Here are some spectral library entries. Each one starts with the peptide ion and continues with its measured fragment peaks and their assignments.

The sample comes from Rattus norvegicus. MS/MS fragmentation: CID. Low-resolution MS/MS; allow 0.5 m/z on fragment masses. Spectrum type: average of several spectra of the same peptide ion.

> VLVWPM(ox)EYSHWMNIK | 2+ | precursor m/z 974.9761
470.4	6	a4+
498.3	12	b4+
691.4	14	y5+
694.7	19	?
726.7	88	y11++
727.7	17	?
787.4	22	?
788.2	26	?
789.1	8	?
810.7	15	?
811.7	8	?
819.7	99	y12++
820.5	48	?
821.1	12	?
828.4	8	y6+
837.1	11	?
845.2	6	b13++
869.2	36	y13++
870.1	10	?
902.1	13	b14++
915.4	9	y7+
943.3	100	?
944.2	45	?
944.7	16	?
955.5	7	?
1078.4	11	y8+
1079.5	6	y8+ 13C
1258.5	8	b10+
1387.5	19	?
1388.6	17	?
1444.6	7	b11+
1445.6	7	b11+ 13C
1451.5	93	y11+
1452.5	67	y11+ 13C
1453.6	35	?
1454.5	11	?
1575.6	7	b12+
1576.6	6	b12+ 13C
1637.6	7	y12+
1638.7	7	y12+ 13C
Reliability: near certain

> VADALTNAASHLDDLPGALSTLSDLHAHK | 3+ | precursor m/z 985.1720
605.4	23	y5+
724.1	80	y14++
771.6	22	y15-H2O++
780.7	100	y15++
781.7	29	?
807.4	45	y7+
866.9	29	b18++
890.4	25	y26+++
920.6	24	y8+
923.4	22	b19++
949.8	24	?
950.5	34	?
958.3	31	?
959.2	27	?
963.5	23	?
964.8	42	?
966.4	30	?
967.4	53	b20++
968.4	25	?
973.4	39	?
1021.5	27	y9+
1064.3	25	y20++
1099.7	26	y21++
1108.5	45	y10+
1109.5	29	y10+ 13C
1192.3	27	y23++
1242.9	32	y24++
1243.7	29	?
1300.3	30	b26++
1300.7	29	?
1327.6	25	?
1335.9	34	b27++
1336.7	24	?
1394.5	64	b14+
1395.6	45	b14+ 13C
1404.5	28	b28++
1446.6	25	y14+
1507.6	94	b15+
1508.6	72	b15+ 13C
1509.6	27	?
Reliability: near certain

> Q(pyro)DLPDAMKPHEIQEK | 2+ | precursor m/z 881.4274
284.1	13	?
387.3	10	?
517.3	23	y4+
552.1	25	b5+
605.6	51	y10++
606.5	54	?
623.2	52	b6+
624.2	14	b6+ 13C
646.2	15	y5+
703.6	11	?
711.9	43	y12++
712.5	35	?
734.4	30	?
735.4	13	?
744.0	10	b13++
752.3	11	?
759.7	25	?
768.4	100	y13++
769.2	74	?
783.3	13	y6+
808.6	40	b14++
809.5	12	?
817.6	18	?
844.2	10	?
845.7	10	?
846.8	10	?
858.6	11	?
862.5	50	?
863.4	45	?
864.3	25	?
871.5	13	?
872.6	17	precursor-H2O++
1008.5	40	y8+
1009.4	19	y8+ 13C
1139.5	17	y9+
1140.5	10	y9+ 13C
1210.5	11	y10+
1245.3	16	?
1358.5	18	b12+
1359.5	13	b12+ 13C
Reliability: near certain

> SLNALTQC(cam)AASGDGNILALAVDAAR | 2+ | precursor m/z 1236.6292
432.3	28	y4+
531.3	33	y5+
602.4	98	y6+
715.4	66	y7+
786.5	81	y8+
899.5	92	y9+
900.6	26	y9+ 13C
1012.5	40	y10+
1013.5	25	?
1030.5	22	b10+
1117.4	23	b11+
1183.6	93	y12+
1184.6	38	y12+ 13C
1218.5	31	?
1219.3	33	?
1289.4	20	b13+
1298.7	24	y13+
1355.6	80	y14+
1356.6	43	y14+ 13C
1442.7	100	y15+
1443.7	59	y15+ 13C
1513.7	45	y16+
1514.7	27	y16+ 13C
1573.6	46	b16+
1574.6	25	b16+ 13C
1584.7	30	y17+
1686.6	29	b17+
1687.7	21	b17+ 13C
1740.7	20	b18-NH3+
1744.8	40	y18+
1745.8	25	y18+ 13C
1757.6	29	b18+
1852.8	27	b19-H2O+
1853.7	32	b19-H2O+ 13C
1870.7	53	b19+
1871.8	45	b19+ 13C
1872.9	20	?
1941.8	26	b20+
1942.8	21	b20+ 13C
1973.9	22	y20+
Reliability: near certain

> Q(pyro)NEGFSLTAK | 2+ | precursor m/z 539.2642
215.2	4	?
243.1	6	?
319.3	13	y3+
328.0	24	?
387.1	11	?
412.1	24	b4+
432.3	9	y4+
443.2	4	?
503.5	4	?
513.0	5	?
514.2	5	?
516.9	6	?
519.4	100	y5+
521.1	18	?
522.2	25	?
524.5	5	?
526.3	6	?
527.5	6	?
530.2	70	precursor-H2O++
530.9	11	?
556.3	4	?
559.1	57	b5+
628.2	4	b6-H2O+
635.4	9	?
646.1	9	b6+
652.3	4	?
666.5	7	y6+
669.7	5	?
723.4	9	y7+
741.2	10	b7-H2O+
759.3	4	b7+
764.3	7	?
801.4	5	?
802.4	4	?
818.4	5	?
834.7	13	?
835.5	36	y8-NH3+
836.4	6	y8-NH3+ 13C
860.2	5	b8+
913.3	4	b9-H2O+
Reliability: near certain